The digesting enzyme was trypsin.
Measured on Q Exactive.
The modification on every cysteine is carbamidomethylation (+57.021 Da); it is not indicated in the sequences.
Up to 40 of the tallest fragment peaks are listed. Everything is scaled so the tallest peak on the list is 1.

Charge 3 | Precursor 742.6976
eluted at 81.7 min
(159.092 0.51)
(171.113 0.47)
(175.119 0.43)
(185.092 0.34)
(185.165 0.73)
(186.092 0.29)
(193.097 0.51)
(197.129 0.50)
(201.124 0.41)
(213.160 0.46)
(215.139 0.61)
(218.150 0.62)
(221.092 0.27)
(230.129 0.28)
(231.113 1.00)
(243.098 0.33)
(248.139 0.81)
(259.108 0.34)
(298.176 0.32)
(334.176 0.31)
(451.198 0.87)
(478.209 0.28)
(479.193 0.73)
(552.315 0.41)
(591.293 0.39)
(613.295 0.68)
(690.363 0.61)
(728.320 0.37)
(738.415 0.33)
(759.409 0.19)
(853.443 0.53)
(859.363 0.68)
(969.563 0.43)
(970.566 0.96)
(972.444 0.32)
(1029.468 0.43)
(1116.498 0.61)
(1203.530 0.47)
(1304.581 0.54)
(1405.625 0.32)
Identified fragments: 248.139 a2 | 185.165 LV-CO internal | 479.193 b4-NH3 | 613.295 y5 | 859.363 y7 | 218.150 y2 | 690.363 b6-H2O | 215.139 LT internal | 1116.498 y10 | 1304.581 y12 | 193.097 GY-CO internal | 197.129 LT-H2O internal | 171.113 GI internal | 1203.530 y11 | 213.160 LV internal | 1029.468 y9 | 201.124 y2-NH3 | 591.293 b5-H2O | 728.320 y6 | 259.108 b2-NH3 | 972.444 y8 | 1405.625 y13 | 334.176 GYL internal | 478.209 b4-H2O | 221.092 GY internal
Best hit: QFGYLVLTTSSGIMDHEEAK (confidence 99%)
Mods: none
Elemental formula: C98H152N24O33S
Backbone bonds with an ion: 10 of 19
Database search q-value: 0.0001